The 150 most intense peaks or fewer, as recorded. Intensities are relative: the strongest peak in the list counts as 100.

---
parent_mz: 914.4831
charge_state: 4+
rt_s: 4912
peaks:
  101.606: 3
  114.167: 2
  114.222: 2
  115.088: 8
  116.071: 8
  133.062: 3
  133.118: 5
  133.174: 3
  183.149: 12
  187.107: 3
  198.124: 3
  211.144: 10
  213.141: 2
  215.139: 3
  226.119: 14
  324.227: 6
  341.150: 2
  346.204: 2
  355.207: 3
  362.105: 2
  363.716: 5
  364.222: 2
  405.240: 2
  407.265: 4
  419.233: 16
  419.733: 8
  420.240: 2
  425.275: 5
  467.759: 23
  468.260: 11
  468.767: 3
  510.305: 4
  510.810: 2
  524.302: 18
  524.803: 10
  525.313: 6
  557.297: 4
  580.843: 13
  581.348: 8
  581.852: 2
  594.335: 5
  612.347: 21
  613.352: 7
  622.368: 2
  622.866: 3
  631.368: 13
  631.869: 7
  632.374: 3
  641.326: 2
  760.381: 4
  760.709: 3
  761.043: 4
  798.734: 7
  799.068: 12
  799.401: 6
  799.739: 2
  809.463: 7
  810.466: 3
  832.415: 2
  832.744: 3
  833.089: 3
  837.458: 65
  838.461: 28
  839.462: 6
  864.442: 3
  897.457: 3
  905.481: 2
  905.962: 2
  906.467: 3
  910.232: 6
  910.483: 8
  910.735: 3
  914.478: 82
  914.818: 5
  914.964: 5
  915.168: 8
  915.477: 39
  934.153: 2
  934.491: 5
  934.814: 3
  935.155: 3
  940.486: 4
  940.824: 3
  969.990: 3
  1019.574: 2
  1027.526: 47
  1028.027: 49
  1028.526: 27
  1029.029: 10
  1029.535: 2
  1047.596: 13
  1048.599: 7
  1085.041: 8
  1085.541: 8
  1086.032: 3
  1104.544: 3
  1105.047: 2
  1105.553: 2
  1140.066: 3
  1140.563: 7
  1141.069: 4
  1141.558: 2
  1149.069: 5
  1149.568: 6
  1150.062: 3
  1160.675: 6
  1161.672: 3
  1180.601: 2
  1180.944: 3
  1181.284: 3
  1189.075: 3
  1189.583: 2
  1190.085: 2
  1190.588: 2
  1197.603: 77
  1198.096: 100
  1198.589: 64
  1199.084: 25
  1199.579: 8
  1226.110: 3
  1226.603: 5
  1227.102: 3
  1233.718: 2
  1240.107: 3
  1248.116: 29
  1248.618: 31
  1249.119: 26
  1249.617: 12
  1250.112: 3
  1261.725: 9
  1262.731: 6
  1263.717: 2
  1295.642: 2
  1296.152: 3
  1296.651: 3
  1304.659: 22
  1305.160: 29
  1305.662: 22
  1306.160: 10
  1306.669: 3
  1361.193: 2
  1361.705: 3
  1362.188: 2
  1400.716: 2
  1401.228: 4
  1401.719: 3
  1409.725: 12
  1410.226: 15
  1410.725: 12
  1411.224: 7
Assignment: RPGTLSPQPLLTPQDPAALSFRRN(deam)SSPQPQTQAP
Conf.: medium
Other possibilities: n/a
Fragment assignments:
116.071 y1
187.107 y2
641.326 y6
1027.526 y19++
1085.041 y20++
1149.069 y21++
1197.603 y22++
798.734 y22+++
1248.116 y23++
832.415 y23+++
1304.659 y24++
1361.193 y25++
1409.725 y26++
525.313 b5
612.347 b6
355.207 b7++
837.458 b8
419.233 b8++
467.759 b9++
1047.596 b10
524.302 b10++
1160.675 b11
580.843 b11++
1261.725 b12
631.368 b12++
969.990 y18-H2O++
1140.066 y21-H2O++
1140.563 y21-NH3++
1189.075 y22-NH3++
1400.716 y26-H2O++
594.335 b6-H2O
622.368 b12-H2O++
809.463 a8
910.232 prec-NH3++++
914.478 prec++++
183.149 int(PL-CO)
198.124 int(PQ-CO)
211.144 int(PL)
215.139 int(TL)
226.119 int(PQ)
324.227 int(PLL)
425.275 int(PLLT)
419.733 b8++ iso1
468.260 b9++ iso1
524.803 b10++ iso1
581.348 b11++ iso1
581.852 b11++ iso2
613.352 b6 iso1
622.866 b12-H2O++ iso1
631.869 b12++ iso1
632.374 b12++ iso2
799.068 y22+++ iso1
799.401 y22+++ iso2
799.739 y22+++ iso3
810.466 a8 iso1
832.744 y23+++ iso1
838.461 b8 iso1
839.462 b8 iso2
910.483 prec-NH3++++ iso1
910.735 prec-NH3++++ iso2
1028.027 y19++ iso1
1028.526 y19++ iso2
1029.029 y19++ iso3
1048.599 b10 iso1
1085.541 y20++ iso1
1141.069 y21-NH3++ iso1
1149.568 y21++ iso1
1150.062 y21++ iso2
1161.672 b11 iso1
1189.583 y22-NH3++ iso1
1190.085 y22-NH3++ iso2
1190.588 y22-NH3++ iso3
1198.096 y22++ iso1
1198.589 y22++ iso2
1199.084 y22++ iso3
1248.618 y23++ iso1
1249.119 y23++ iso2
1249.617 y23++ iso3
1262.731 b12 iso1
1305.160 y24++ iso1
1305.662 y24++ iso2
1306.160 y24++ iso3
1361.705 y25++ iso1
1401.228 y26-H2O++ iso1
1401.719 y26-H2O++ iso2
1410.226 y26++ iso1
1410.725 y26++ iso2
1411.224 y26++ iso3

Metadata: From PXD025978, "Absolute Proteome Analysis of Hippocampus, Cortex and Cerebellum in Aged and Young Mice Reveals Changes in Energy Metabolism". The biological source of the sample is Mus musculus. Recorded for this sample: strain: C57BL/10J; extract: SDS lysate, MED FASP LysC and trypsin digest. Proteins were subjected to digestion with trypsin. Instrument = Q Exactive HF; fragmentation = HCD.